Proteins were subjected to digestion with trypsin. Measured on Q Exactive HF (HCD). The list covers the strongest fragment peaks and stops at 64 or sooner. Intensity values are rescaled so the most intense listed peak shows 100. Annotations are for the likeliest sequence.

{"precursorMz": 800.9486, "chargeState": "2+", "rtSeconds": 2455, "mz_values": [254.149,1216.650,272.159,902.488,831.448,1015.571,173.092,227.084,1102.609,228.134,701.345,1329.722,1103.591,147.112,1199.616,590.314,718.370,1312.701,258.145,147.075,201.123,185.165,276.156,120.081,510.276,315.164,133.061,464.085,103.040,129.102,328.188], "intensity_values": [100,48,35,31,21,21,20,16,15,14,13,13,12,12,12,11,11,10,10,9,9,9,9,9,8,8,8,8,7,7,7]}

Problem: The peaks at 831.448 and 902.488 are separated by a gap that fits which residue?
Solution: The gap is 71.040, which matches alanine (A), residue mass 71.037.

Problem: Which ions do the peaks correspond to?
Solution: 147.11 y1 +K, 276.16 y2 +E, 590.31 y5 +NSI, 718.37 y6 +Q, 831.45 y7 +L, 902.49 y8 +A, 1015.57 y9 +L, 1102.61 y10 +S, 1216.65 y11 +N, 1329.72 y12 +I, 173.09 b2 +AT, 272.16 b3 +V, 129.10 y1-H2O, 258.15 y2-H2O, 701.35 y6-NH3, 1199.62 y11-NH3, 1312.70 y12-NH3, 254.15 b3-H2O, 201.12 internal TV, 228.13 internal IN, 315.16 internal INS

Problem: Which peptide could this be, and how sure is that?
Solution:
1) ATVINSLALQNSIEK | high, 99%

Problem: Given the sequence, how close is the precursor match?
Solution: Against the calculated m/z of 800.9489, the error is -0.3 ppm.

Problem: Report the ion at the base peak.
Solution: The peak at m/z 254.149 is assigned to b3-H2O, which represents the first 3 residues (ATV), charge 1+ after loss of water.